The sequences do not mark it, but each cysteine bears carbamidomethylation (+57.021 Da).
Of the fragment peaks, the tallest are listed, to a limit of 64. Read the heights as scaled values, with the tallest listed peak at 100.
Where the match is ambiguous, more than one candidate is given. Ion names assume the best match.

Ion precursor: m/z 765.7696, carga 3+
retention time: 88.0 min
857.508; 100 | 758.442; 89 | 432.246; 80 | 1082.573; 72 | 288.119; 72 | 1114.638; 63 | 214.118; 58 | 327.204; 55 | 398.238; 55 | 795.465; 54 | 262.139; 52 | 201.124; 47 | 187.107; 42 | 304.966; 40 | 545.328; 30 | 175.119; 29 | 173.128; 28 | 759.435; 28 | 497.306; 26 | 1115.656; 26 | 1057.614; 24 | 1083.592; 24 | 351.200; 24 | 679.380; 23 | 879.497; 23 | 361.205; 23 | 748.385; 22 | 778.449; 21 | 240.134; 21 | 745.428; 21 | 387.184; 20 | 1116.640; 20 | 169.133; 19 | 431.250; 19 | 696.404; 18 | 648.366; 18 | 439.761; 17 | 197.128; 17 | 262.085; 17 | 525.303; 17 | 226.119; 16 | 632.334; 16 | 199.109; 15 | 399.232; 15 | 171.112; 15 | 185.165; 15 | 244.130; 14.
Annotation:
y8	857.508
y7	758.442
y4	432.246
b10	1082.573
internal-TAD	288.119
y11	1114.638
internal-VN	214.118
internal-VNL	327.204
b7^2	398.238
b7	795.465
y2	262.139
internal-VT	201.124
y5	545.328
internal-VT-28	173.128
a5	497.306
y10	1057.614
b6-17	679.380
b8-17	879.497
y3	361.205
b7-17	778.449
internal-VTAD	387.184
internal-PV-28	169.133
b6	696.404
b8-18^2	439.761
internal-PV	197.128
b5	525.303
b2	199.109
internal-NLK[Carbamyl]	399.232
a2	171.112
y2-18	244.130
What it could be:
- TPVNLK[Carbamyl]VTADVGSLVNVLAVDK | 90%
Calculated monoisotopic mass: 2294.2846 Da
Matched intensity: 75%
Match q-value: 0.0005
From protein: Uncharacterized protein (DPMN_108715, A0A9D4K9F4)
Location: 619-640
Protein's organism: Dreissena polymorpha
Order taken from the database: T1-P2, V3-L5, T8-D10, S13-L14, N16-V17, D21-K22

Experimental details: The sample analysed here came from Dreissena polymorpha. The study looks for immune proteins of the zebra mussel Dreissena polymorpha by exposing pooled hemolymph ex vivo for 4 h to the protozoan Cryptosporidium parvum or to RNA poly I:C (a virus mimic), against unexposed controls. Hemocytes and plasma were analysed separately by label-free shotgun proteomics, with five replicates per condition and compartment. For digestion, trypsin was used. Mass spectrometer used: Q Exactive HF.